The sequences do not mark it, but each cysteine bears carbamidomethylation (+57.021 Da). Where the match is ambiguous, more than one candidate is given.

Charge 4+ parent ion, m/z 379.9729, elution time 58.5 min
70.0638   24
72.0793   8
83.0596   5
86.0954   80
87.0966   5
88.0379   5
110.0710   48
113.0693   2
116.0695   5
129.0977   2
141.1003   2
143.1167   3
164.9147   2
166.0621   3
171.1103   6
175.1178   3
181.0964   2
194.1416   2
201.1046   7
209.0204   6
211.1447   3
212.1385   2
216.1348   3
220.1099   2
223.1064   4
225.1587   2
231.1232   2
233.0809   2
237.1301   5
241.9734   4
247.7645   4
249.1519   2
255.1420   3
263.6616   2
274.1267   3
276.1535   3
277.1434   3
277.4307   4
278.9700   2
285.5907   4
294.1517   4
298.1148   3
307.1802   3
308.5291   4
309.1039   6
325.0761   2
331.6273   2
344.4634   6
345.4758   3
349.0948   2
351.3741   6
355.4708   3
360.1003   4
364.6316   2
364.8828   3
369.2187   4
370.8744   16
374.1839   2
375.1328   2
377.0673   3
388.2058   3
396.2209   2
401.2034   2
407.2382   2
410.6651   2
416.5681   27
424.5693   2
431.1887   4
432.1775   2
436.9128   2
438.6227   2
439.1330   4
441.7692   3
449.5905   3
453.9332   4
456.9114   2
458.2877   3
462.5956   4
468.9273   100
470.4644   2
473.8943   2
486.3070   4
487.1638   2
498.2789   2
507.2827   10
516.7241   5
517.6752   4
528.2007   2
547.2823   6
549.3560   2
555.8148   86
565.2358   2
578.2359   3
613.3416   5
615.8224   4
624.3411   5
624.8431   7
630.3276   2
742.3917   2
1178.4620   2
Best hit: LGVHPMLRPFPPR
Confidence: 99%
Could also be: none found
PTMs: none
Molecular formula: C71H113N21O14S
Error: +8.4 ppm
Bond coverage: 8 of 12
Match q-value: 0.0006
Observed mass: 1515.862 Da
Order taken from the database: L1-G2, L7-R8, P9-F10
Assignments: 70.0638 = immonium P; 72.0793 = immonium V; 86.0954 = immonium L/I; 110.0710 = immonium H; 143.1167 = a2; 171.1103 = b2; 175.1178 = y1; 255.1420 = y2-17; 294.1517 = GVH internal; 307.1802 = y5(2+); 369.2187 = y3; 370.8744 = y9(3+); 407.2382 = b4; 416.5681 = y10(3+); 441.7692 = y7(2+); 449.5905 = y11(3+); 498.2789 = y4-18; 507.2827 = y8(2+); 555.8148 = y9(2+); 613.3416 = y5; 615.8224 = y10-17(2+); 624.3411 = y10(2+); 624.8431 = y10(2+) iso1

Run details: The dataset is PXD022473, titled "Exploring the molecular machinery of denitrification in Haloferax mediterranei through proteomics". organism=Haloferax mediterranei ATCC 33500. The sample: strain: R-4 (ATCC 33500); material: membrane fraction (detergent micelles); genotype: wild type; treatment: anaerobic with 50 mM nitrate (denitrifying); time: 6 days anaerobic incubation; medium: 20% salt water with 0.5% yeast extract; extract: Triton X-100 solubilised membrane proteins; method: reversed-phase peptide LC, positive ESI QTOF, Auto MS/MS. Protease used: trypsin. The fragmentation method was CID.